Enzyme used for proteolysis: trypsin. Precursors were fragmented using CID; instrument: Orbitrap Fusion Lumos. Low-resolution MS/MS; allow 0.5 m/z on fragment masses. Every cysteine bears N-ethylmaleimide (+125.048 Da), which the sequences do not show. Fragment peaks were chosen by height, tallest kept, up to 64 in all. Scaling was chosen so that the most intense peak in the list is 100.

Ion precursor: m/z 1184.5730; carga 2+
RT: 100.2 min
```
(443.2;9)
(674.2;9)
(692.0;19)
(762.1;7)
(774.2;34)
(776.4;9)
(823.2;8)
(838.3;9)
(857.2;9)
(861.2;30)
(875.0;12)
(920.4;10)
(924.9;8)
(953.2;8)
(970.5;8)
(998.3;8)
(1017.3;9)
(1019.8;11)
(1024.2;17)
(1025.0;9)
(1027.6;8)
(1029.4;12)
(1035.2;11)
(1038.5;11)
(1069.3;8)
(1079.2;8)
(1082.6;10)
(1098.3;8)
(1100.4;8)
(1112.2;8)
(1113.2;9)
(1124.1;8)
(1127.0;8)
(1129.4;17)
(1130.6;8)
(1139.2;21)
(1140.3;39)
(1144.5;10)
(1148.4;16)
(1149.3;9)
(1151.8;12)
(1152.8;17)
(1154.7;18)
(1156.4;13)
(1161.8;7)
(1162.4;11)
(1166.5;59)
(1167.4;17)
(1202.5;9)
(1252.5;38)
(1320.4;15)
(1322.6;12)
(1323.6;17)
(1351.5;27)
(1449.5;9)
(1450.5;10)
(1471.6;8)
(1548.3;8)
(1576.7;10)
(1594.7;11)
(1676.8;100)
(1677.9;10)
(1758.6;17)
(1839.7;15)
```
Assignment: LADQTYPDIVLDYSPYAGPNR
Estimated confidence: almost certain, 99%
Elemental formula: C107H158N26O35 | Theoretical neutral mass: 2367.1383 Da | Precursor error: -2.9 ppm | Share of listed intensity explained: 40% | Bonds covered: 10 of 20
What each peak is: y(4) 443.2 | b(6)-18 674.2 | b(6) 692.0 | y(7) 774.2 | y(8) 861.2 | y(16)^2 920.4 | b(9) 1017.3 | y(9) 1024.2 | y(18)^2 1035.2 | b(10)-18 1098.3 | y(10) 1139.2 | y(11) 1252.5 | y(12) 1351.5 | b(14) 1594.7 | y(15) 1676.8 | y(15)+i 1677.9 | y(16) 1839.7